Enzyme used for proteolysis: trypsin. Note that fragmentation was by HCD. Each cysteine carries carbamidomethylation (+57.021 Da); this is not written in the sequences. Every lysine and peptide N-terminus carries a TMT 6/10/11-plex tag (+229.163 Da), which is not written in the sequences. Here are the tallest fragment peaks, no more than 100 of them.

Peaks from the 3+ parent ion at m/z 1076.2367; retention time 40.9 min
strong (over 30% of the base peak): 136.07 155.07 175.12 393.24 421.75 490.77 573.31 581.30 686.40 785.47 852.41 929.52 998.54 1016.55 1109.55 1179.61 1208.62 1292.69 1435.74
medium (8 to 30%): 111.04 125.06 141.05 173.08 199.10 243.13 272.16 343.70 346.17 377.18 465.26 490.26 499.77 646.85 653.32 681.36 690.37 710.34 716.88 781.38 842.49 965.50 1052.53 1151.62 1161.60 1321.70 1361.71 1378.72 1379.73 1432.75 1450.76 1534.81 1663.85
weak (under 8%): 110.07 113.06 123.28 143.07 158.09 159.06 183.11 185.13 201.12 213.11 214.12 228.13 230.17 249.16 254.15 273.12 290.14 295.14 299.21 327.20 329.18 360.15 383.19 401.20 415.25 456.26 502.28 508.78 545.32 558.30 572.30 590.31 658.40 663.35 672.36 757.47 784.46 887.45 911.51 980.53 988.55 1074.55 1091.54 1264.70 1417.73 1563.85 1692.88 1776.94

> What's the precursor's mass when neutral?
3225.688 Da, the result of (m/z minus 1.00728) times 3.

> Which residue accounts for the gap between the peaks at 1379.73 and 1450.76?
A difference of 71.03 is observed; it matches alanine (A), residue mass 71.04.

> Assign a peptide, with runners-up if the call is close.
  GQSALVGSSYISALEVGGLVGSIAAGYLSDR (99%)

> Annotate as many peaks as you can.
136.07 → imm(Y)
158.09 → y1-17
175.12 → y1
183.11 → int. IS-18
185.13 → int. AL
201.12 → int. IS
214.12 → int. VGG
228.13 → int. GGL
230.17 → intact tag
243.13 → int. LE
254.15 → int. SAL-18
272.16 → int. SAL
273.12 → y2-17
290.14 → y2
327.20 → int. VGGL
329.18 → int. GSIA
360.15 → y3-17
377.18 → y3
401.20 → int. SALE
415.25 → b2
490.26 → y4
502.28 → b3
545.32 → a4
573.31 → b4
653.32 → y5
658.40 → a5
686.40 → b5
710.34 → y6
757.47 → a6
781.38 → y7
785.47 → b6
842.49 → b7
852.41 → y8
911.51 → b8-18
929.52 → b8
965.50 → y9
988.55 → a9
998.54 → b9-18
1016.55 → b9
1052.53 → y10
1091.54 → y11-18
1109.55 → y11
1151.62 → a10
1161.60 → b10-18
1179.61 → b10
1208.62 → y12
1264.70 → a11
1292.69 → b11
1321.70 → y13
1361.71 → b12-18
1378.72 → y14
1379.73 → b12
1417.73 → y15-18
1432.75 → b13-18
1435.74 → y15
1450.76 → b13
1534.81 → y16
1563.85 → b14
1663.85 → y17
1692.88 → b15
1776.94 → y18

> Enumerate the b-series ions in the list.
b2, b3, b4, b5, b6, b7, b8, b9, b10, b11, b12, b13, b14 and b15.

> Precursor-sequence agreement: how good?
Theoretical m/z 1076.2434; mass error -6.2 ppm.

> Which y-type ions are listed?
y1, y2, y3, y4, y5, y6, y7, y8, y9, y10, y11, y12, y13, y14, y15, y16, y17 and y18.

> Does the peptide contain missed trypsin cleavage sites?
No missed cleavages.